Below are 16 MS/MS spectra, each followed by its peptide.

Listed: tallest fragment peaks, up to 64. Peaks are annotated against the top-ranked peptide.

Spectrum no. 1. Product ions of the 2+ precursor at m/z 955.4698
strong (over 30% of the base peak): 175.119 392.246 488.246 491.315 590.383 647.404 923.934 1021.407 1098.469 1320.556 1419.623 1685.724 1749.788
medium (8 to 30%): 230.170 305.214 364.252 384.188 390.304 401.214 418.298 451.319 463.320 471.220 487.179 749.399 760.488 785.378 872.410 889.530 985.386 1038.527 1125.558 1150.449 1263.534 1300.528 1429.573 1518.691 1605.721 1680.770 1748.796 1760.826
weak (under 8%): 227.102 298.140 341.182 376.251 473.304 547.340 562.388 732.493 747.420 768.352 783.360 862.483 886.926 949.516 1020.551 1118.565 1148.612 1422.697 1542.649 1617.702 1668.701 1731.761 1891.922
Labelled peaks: y1 at 175.119, internal-PE at 227.102, internal-PAE at 298.140, whole tag at 305.214, a1 at 364.252, y3-NH3 at 384.188, b1 at 392.246, y3 at 401.214, a2 at 463.320, y4-NH3 at 471.220, b2-H2O at 473.304, y4 at 488.246, b2 at 491.315, a3 at 562.388, b3 at 590.383, b4 at 647.404, a5 at 732.493, b5 at 760.488, y7-NH3 at 768.352, y7 at 785.378, y8 at 872.410, b6 at 889.530, y9 at 1021.407, b7 at 1038.527, b8 at 1125.558, y10 at 1150.449, y11 at 1263.534, y12 at 1320.556, y13 at 1419.623, b11 at 1422.697, y14 at 1518.691
Assignment: [+304.2071]-SVVGIEC[+45.9877]SPAESPER (0.90)
From protein: Microtubule-actin cross-linking factor 1, isoforms 1/2/3/4 (Macf1, Q9QXZ0) | Taxon: Mus musculus

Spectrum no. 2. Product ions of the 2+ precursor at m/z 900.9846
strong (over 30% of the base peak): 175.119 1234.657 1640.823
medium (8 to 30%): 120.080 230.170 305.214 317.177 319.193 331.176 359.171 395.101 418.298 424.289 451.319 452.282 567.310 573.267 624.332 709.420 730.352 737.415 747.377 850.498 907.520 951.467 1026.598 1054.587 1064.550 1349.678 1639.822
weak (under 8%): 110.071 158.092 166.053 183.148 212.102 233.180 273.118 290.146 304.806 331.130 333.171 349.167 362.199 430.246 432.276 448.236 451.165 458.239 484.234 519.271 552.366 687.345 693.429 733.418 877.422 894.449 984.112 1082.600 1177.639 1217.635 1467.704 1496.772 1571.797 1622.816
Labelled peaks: imm(F) at 120.080, y1-NH3 at 158.092, y1 at 175.119, internal-PGG at 212.102, y2-NH3 at 273.118, y2 at 290.146, whole tag at 305.214, internal-GFPG at 359.171, a1 at 424.289, b1 at 452.282, internal-PGGFV at 458.239, b2 at 567.310, internal-PGGFVD at 573.267, b3 at 624.332, a4 at 709.420, y7-NH3 at 730.352, b4 at 737.415, y7 at 747.377, b5 at 850.498, y8-NH3 at 877.422, y8 at 894.449, b6 at 907.520, y9 at 951.467, a7 at 1026.598, b7 at 1054.587, y10 at 1064.550, y11 at 1177.639, y12-NH3 at 1217.635, y12 at 1234.657, y13 at 1349.678
Assignment: (tmtpro)-FDGLLGFPGGFVDR (0.99)
Intensity explained: 63% | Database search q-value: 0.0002 | From protein: Tudor-interacting repair regulator protein (Nudt16l1, Q8VHN8) | Taxon: Mus musculus

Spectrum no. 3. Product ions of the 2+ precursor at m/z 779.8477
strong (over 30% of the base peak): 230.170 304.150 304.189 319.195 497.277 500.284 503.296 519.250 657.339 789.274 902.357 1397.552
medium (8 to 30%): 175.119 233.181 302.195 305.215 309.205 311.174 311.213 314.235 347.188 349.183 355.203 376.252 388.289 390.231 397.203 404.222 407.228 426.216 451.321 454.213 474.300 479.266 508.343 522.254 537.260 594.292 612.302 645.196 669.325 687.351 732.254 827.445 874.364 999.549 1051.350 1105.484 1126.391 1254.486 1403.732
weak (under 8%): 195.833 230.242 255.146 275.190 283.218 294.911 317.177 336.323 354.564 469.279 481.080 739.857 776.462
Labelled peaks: whole tag at 305.215, a1 at 426.216, y1 at 451.321, b1 at 454.213, y2 at 508.343, y3 at 657.339, b3 at 732.254, b4 at 789.274, y5 at 827.445, a5 at 874.364, b5 at 902.357, b6 at 1051.350, y7 at 1105.484
Assignment: [+304.2071]-C[+45.9877]C[+45.9877]EGIC[+45.9877]GK[+304.2071] (0.90)
From protein: Antileukoproteinase (Slpi, P97430) | Taxon: Mus musculus

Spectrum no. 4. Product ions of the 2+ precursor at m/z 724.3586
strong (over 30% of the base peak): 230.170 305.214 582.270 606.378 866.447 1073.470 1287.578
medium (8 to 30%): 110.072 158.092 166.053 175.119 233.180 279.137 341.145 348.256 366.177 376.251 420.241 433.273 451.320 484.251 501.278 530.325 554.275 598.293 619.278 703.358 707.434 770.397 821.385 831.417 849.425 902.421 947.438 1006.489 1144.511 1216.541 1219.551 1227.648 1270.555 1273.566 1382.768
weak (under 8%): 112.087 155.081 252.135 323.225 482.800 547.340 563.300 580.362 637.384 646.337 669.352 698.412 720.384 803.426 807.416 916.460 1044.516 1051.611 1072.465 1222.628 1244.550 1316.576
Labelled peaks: imm(R-NH3) at 112.087, y1-NH3 at 158.092, y1 at 175.119, internal-PPG at 252.135, whole tag at 305.214, a1 at 348.256, internal-PPGN at 366.177, b1 at 376.251, b2 at 433.273, y5-NH3 at 484.251, y5 at 501.278, a3 at 554.275, b3 at 582.270, y6-NH3 at 598.293, y9-NH3 at 849.425, y9 at 866.447, b7 at 947.438, y11 at 1072.465
Assignment: [+304.2071]-AGC[+45.9877]PPGNPTAGR (0.90)
From protein: Tryptophan--tRNA ligase, cytoplasmic (Wars1, P32921) | Taxon: Mus musculus

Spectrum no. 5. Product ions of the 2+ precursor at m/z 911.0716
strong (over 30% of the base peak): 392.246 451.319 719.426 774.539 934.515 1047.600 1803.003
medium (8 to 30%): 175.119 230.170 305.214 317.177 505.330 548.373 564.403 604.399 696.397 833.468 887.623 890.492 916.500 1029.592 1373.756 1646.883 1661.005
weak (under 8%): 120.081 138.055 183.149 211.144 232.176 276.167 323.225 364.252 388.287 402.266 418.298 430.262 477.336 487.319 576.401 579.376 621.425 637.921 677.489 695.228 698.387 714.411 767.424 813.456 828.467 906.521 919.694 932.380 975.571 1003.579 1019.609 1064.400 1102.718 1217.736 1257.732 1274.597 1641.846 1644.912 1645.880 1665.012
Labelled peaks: internal-LP-CO at 183.149, internal-LP at 211.144, whole tag at 305.214, a1 at 364.252, b1 at 392.246, y1 at 451.319, a2 at 477.336, b2-H2O at 487.319, b2 at 505.330, y2 at 564.403, a3 at 576.401, b3 at 604.399, y3 at 677.489, b4 at 719.426, y4 at 774.539, b5 at 833.468, y5 at 887.623, a6 at 906.521, b6-H2O at 916.500, b6 at 934.515, a7 at 1019.609, b7-H2O at 1029.592, b7 at 1047.600, y7 at 1102.718, y8 at 1217.736, b9 at 1257.732
Assignment: (tmtpro)-SLVDNTLPLLK(tmtpro) (0.99)
Intensity explained: 60% | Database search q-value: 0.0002

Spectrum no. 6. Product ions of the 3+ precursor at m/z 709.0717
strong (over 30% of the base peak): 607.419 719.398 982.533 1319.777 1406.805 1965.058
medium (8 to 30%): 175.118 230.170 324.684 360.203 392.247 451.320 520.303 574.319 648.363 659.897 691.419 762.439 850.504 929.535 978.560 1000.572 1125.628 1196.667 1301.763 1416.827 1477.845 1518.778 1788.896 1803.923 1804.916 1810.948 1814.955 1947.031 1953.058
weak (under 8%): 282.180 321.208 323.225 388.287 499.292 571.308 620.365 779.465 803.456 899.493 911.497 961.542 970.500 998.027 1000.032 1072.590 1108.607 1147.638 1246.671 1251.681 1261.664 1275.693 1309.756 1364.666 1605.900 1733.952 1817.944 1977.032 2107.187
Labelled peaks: y1 at 175.118, internal-APL at 282.180, b1 at 392.247, b2 at 520.303, y2 at 607.419, a3 at 620.365, b3 at 648.363, b4 at 719.398, y4-NH3 at 762.439, y4 at 779.465, y12++ at 803.456, y5 at 850.504, b6 at 929.535, y6-NH3 at 961.542, y6 at 978.560, b7 at 1000.572, y7-NH3 at 1108.607, y7 at 1125.628, b8 at 1147.638, y8 at 1196.667, b9 at 1275.693, y9 at 1309.756, y10 at 1406.805, y11 at 1477.845, b12 at 1518.778, y12 at 1605.900, y13 at 1733.952
Assignment: (tmtpro)-SQQAPLAFQAGDK(tmtpro)R (0.99)
Intensity explained: 50% | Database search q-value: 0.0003 | From protein: Chondroitin sulfate proteoglycan 4 (Cspg4, Q8VHY0) | Taxon: Mus musculus

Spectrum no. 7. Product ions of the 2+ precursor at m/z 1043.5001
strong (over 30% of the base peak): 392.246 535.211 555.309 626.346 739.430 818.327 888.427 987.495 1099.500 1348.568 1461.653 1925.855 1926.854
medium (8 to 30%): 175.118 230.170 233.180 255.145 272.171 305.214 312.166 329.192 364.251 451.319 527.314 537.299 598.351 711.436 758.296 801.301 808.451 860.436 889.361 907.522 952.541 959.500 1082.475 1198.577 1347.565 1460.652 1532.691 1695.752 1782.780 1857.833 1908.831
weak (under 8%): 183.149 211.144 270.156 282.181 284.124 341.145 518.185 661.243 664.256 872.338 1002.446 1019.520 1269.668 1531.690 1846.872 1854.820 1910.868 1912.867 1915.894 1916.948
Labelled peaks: y1 at 175.118, internal-PL-CO at 183.149, internal-PL at 211.144, y2-NH3 at 255.145, y2 at 272.171, internal-PLA at 282.181, internal-PGE at 284.124, whole tag at 305.214, y3-NH3 at 312.166, y3 at 329.192, internal-PGEG at 341.145, a1 at 364.251, b1 at 392.246, y5-NH3 at 518.185, a2 at 527.314, y5 at 535.211, b2-H2O at 537.299, b2 at 555.309, a3 at 598.351, b3 at 626.346, y6 at 664.256, a4 at 711.436, b4 at 739.430, y8-NH3 at 801.301, y8 at 818.327, a5 at 860.436, y9-NH3 at 872.338, b5 at 888.427, y9 at 889.361, a6 at 959.500, b6 at 987.495, y10 at 1002.446, y11-NH3 at 1082.475, y11 at 1099.500, y12 at 1198.577, y13 at 1347.565, y14 at 1460.652, y15 at 1531.690
Assignment: [+304.2071]-SYALC[+45.9877]VPLAPGEGC[+45.9877]GPR (0.90)
From protein: UMP-CMP kinase 2, mitochondrial (Cmpk2, Q3U5Q7) | Taxon: Mus musculus

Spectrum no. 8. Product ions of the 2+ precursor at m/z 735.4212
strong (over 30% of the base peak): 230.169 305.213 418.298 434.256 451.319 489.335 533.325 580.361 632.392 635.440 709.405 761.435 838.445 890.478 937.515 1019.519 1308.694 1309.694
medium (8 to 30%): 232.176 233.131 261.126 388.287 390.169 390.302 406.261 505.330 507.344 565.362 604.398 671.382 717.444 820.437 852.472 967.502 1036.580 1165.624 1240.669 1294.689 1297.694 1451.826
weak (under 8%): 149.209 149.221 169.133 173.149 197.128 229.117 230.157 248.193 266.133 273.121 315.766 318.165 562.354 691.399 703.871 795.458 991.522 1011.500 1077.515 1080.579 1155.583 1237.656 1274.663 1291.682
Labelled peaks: internal-VE at 229.117, whole tag at 305.213, a1 at 406.261, b1 at 434.256, y1 at 451.319, a2 at 505.330, b2 at 533.325, y2-H2O at 562.354, y2 at 580.361, a3 at 604.398, b3 at 632.392, y3-H2O at 691.399, y3 at 709.405, b4 at 761.435, y4-H2O at 820.437, y4 at 838.445, b5 at 890.478, y5 at 937.515, a6 at 991.522, b6 at 1019.519, y6 at 1036.580
Assignment: (tmtpro)-EVVEEEK(tmtpro) (0.99)
Intensity explained: 49% | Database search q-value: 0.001 | From protein: Myosin-binding protein C, fast-type (Mybpc2, Q5XKE0) | Taxon: Mus musculus

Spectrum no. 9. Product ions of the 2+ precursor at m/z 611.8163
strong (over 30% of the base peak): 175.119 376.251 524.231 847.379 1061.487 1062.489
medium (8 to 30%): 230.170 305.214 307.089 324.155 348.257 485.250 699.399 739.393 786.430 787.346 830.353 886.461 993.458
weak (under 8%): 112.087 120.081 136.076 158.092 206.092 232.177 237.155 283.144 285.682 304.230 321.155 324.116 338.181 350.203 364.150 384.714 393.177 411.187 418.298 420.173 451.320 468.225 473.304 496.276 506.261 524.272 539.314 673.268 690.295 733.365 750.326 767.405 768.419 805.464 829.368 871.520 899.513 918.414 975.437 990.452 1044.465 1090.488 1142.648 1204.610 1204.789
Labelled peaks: imm(R-NH3) at 112.087, y1-NH3 at 158.092, y1 at 175.119, whole tag at 305.214, y2-NH3 at 307.089, y2 at 324.116, internal-PPE at 324.155, a1 at 348.257, b1 at 376.251, internal-PPES at 411.187, y3-NH3 at 420.173, b2 at 473.304, y4 at 524.231, internal-PPESL at 524.272, internal-PPESLC[+45.9877] at 673.268, b4 at 699.399, y6 at 750.326, b5-H2O at 768.419, b5 at 786.430, y7-H2O at 829.368, y7-NH3 at 830.353, y7 at 847.379, a6 at 871.520, b6 at 899.513
Assignment: [+304.2071]-APPESLC[+45.9877]R (0.90)
From protein: N(G),N(G)-dimethylarginine dimethylaminohydrolase 1 (Ddah1, Q9CWS0) | Taxon: Mus musculus

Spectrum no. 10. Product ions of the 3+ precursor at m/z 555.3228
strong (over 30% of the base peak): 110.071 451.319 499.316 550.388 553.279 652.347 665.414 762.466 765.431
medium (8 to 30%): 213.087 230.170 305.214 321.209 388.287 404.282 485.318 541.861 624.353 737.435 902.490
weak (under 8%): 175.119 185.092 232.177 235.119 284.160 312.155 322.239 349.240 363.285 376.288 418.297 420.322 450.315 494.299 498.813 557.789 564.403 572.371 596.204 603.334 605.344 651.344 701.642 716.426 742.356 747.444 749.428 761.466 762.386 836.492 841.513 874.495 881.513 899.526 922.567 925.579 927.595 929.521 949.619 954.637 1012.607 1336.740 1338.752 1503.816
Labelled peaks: imm(H) at 110.071, internal-PD-CO at 185.092, internal-PD at 213.087, internal-HP at 235.119, whole tag at 305.214, internal-PDV at 312.155, a1 at 376.288, b1 at 404.282, y1 at 451.319, y2 at 550.388, b2 at 553.279, b7++ at 557.789, a3 at 624.353, b3 at 652.347, y3 at 665.414, a4 at 737.435, y4 at 762.466, b4 at 765.431, a5 at 874.495, y5-H2O at 881.513, y5 at 899.526, b5 at 902.490, y6 at 1012.607
Assignment: [+304.2071]-VC[+45.9877]VLHPDVK[+304.2071] (0.90)
From protein: Putative GTP-binding protein 6 (Gtpbp6, Q3U6U5) | Taxon: Mus musculus

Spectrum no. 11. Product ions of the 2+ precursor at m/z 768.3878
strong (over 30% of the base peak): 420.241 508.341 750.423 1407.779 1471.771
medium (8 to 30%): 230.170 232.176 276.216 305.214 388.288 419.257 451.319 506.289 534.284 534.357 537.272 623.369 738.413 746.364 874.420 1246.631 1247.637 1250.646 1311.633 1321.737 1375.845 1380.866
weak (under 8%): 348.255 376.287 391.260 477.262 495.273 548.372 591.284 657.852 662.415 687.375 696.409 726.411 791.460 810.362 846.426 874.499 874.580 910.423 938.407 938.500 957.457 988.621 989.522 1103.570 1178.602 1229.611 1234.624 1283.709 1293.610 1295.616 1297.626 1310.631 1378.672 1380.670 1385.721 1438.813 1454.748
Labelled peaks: whole tag at 305.214, a1 at 391.260, b1 at 419.257, y1 at 451.319, a2 at 506.289, b2 at 534.284, y2-CH4SO at 534.357, y3-CH4SO at 662.415, y3 at 726.411, b4-CH4SO at 746.364, y4-CH4SO at 791.460, b4 at 810.362, b5-CH4SO at 874.420
Assignment: (tmtpro)-NDM(ox)EQM(ox)K(tmtpro) (0.90)
Intensity explained: 19% | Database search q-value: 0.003 | From protein: RNA-binding protein 10 (Rbm10, Q99KG3) | Taxon: Mus musculus

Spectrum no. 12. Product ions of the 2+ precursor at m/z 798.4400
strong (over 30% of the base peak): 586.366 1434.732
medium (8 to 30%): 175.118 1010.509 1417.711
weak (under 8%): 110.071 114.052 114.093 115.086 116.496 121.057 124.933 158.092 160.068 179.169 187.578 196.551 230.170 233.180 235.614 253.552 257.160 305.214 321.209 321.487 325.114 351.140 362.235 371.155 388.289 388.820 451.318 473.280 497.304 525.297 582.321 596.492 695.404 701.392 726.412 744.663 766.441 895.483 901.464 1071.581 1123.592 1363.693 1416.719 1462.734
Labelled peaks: y1-NH3 at 158.092, y1 at 175.118, y2-NH3 at 257.160, whole tag at 305.214, b1 at 362.235, y4 at 473.280, a2 at 497.304, b2 at 525.297, b3 at 582.321, y5 at 586.366, b4 at 695.404, y6 at 701.392, b5 at 766.441, b6 at 895.483, y8 at 901.464, b7 at 1010.509, y10 at 1071.581, b8 at 1123.592
Assignment: (tmtpro)-GYGLAEDLAQVR (0.99)
Intensity explained: 37% | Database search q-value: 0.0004

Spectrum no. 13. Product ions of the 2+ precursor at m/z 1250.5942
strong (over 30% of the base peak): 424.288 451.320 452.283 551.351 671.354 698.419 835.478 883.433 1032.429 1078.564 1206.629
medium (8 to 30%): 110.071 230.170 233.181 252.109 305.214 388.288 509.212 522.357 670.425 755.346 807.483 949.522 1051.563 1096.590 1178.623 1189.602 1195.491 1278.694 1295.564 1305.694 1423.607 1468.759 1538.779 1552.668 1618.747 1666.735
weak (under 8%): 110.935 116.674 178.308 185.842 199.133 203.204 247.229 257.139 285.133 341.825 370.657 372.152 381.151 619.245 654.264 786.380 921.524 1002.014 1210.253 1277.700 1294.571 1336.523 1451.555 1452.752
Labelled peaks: imm(H) at 110.071, internal-HN at 252.109, internal-FH-CO at 257.139, internal-FH at 285.133, whole tag at 305.214, internal-NEQ at 372.152, internal-HNE at 381.151, a1 at 424.288, y1 at 451.320, b1 at 452.283, internal-HNEQ at 509.212, y2 at 522.357, b2 at 551.351, a3 at 670.425, y3 at 671.354, b3 at 698.419, y4 at 786.380, a4 at 807.483, b4 at 835.478, y5 at 883.433, a5 at 921.524, b5 at 949.522, y6 at 1032.429, b6 at 1078.564, a7 at 1178.623, b7-NH3 at 1189.602, y7 at 1195.491, b7 at 1206.629, a8 at 1277.700, y8 at 1294.571, b8 at 1305.694, b9 at 1468.759
Assignment: [+304.2071]-FVFHNEQVYC[+45.9877]PDC[+45.9877]AK[+304.2071] (0.90)
From protein: Four and a half LIM domains protein 1 (Fhl1, P97447) | Taxon: Mus musculus

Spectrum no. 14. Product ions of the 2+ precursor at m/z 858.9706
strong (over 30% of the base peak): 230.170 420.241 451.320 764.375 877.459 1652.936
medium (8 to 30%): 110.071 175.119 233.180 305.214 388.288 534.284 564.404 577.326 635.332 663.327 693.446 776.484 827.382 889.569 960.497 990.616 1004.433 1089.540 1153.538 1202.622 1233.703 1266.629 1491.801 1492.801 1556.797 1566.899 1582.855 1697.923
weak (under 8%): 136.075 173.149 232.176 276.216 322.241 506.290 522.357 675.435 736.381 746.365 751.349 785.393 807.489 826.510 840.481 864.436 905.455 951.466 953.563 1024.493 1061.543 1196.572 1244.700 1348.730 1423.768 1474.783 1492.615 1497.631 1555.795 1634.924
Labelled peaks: whole tag at 305.214, b1 at 420.241, y1 at 451.320, a2 at 506.290, b2 at 534.284, y2 at 564.404, a3 at 635.332, b3 at 663.327, y3-H2O at 675.435, y3 at 693.446, a4 at 736.381, b4-H2O at 746.365, b4 at 764.375, y4-CH4SO at 776.484, y4 at 840.481, b5 at 877.459, y5-CH4SO at 889.569, y5 at 953.563, b6-CH4SO at 960.497, y6-CH4SO at 990.616, b6 at 1024.493, b7-CH4SO at 1089.540, b7 at 1153.538, b8-CH4SO at 1202.622, y8-CH4SO at 1233.703, b8 at 1266.629
Assignment: (tmtpro)-DNETLM(ox)ELK(tmtpro) (0.99)
Intensity explained: 51% | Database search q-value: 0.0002 | From protein: Tropomodulin-3 (Tmod3, Q9JHJ0) | Taxon: Mus musculus

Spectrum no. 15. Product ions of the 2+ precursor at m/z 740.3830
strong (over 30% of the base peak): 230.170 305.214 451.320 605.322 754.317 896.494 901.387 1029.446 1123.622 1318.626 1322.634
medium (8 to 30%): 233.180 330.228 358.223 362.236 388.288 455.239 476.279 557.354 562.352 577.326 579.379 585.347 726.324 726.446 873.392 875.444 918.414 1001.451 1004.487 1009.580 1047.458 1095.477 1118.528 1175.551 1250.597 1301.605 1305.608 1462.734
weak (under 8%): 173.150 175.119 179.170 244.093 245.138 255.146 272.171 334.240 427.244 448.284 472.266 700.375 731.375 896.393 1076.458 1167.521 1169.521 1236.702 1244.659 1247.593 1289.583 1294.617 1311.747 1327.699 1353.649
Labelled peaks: whole tag at 305.214, a1 at 334.240, b1 at 362.236, a2 at 448.284, y1 at 451.320, b2 at 476.279, y2-NH3 at 562.352, a3 at 577.326, y2 at 579.379, b3 at 605.322, a4 at 726.324, y3 at 726.446, precursor-H2O++ at 731.375, b4 at 754.317, a5 at 873.392, y4 at 875.444, b5 at 901.387, a6 at 1001.451, y5 at 1004.487, b6 at 1029.446, y6 at 1118.528
Assignment: [+304.2071]-GNEC[+45.9877]FQK[+304.2071] (0.90)
From protein: Stress-induced-phosphoprotein 1 (Stip1, Q60864) | Taxon: Mus musculus

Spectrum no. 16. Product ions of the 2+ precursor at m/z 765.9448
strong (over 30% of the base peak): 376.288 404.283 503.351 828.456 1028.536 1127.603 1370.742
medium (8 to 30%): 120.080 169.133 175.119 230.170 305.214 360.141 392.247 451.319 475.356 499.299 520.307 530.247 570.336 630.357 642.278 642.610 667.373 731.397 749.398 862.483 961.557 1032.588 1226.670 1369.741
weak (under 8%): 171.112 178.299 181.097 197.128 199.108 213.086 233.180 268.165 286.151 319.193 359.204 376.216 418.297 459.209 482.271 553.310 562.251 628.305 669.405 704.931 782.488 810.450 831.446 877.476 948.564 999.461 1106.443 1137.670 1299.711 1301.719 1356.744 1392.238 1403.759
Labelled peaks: internal-VP-CO at 169.133, internal-VA at 171.112, y1 at 175.119, internal-VP at 197.128, internal-VAP at 268.165, y3-NH3 at 286.151, whole tag at 305.214, internal-PC[+45.9877]L at 360.141, a1 at 376.288, b1 at 404.283, internal-VPC[+45.9877]L at 459.209, a2 at 475.356, y5-NH3 at 482.271, y5 at 499.299, b2 at 503.351, internal-PC[+45.9877]LVA at 530.247, y6-NH3 at 553.310, y6 at 570.336, y7 at 669.405, b4-H2O at 731.397, b4 at 749.398, y8 at 782.488, b5 at 862.483, b6 at 961.557, y10 at 1028.536, b7 at 1032.588, y11 at 1127.603
Assignment: [+304.2071]-VVPC[+45.9877]LVAPVAGR (0.90)
From protein: Filamin-B (Flnb, Q80X90) | Taxon: Mus musculus

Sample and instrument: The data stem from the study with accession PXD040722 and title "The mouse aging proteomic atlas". The sample was obtained from Mus musculus. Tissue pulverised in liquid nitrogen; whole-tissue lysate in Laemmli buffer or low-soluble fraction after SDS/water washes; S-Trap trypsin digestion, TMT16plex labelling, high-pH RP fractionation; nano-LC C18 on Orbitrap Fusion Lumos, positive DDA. Digestion was done with trypsin. These spectra were measured on Orbitrap Fusion Lumos.